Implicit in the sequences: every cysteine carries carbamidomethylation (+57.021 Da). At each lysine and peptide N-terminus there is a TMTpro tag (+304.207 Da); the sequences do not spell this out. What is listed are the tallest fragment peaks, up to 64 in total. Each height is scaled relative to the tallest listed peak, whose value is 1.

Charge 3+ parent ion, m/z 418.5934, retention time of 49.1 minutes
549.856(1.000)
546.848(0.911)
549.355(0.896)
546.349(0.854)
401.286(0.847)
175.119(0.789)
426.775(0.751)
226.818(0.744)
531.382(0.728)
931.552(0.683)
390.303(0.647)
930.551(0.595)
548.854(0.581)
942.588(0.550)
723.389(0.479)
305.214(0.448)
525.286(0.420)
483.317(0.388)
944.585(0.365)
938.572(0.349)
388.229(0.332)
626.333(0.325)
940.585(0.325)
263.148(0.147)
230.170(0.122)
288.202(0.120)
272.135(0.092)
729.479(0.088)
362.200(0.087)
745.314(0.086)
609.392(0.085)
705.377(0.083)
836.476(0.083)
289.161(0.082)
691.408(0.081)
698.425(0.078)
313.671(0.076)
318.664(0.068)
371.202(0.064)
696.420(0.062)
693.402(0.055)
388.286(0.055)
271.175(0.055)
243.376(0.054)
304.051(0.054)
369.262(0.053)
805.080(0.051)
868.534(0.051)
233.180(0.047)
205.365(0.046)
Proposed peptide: LLPTHVNR, 99%
Formula: C50[13C]7H97N15[15N]2O14
Share of listed intensity explained: 31%
Bonds covered: 7 of 7
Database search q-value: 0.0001
Observed mass: 1252.758 Da
Marked peaks: 175.12 is y1, 263.15 is y4++, 272.14 is y2-NH3, 289.16 is y2, 305.21 is whole tag, 313.67 is y5++, 362.20 is y6++, 371.20 is y3-NH3, 388.23 is y3, 390.30 is a1, 525.29 is y4, 531.38 is b2, 626.33 is y5, 705.38 is y6-H2O, 723.39 is y6, 729.48 is b4, 836.48 is y7

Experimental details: The enzyme used for digestion was trypsin. Source instrument: Orbitrap Fusion Lumos.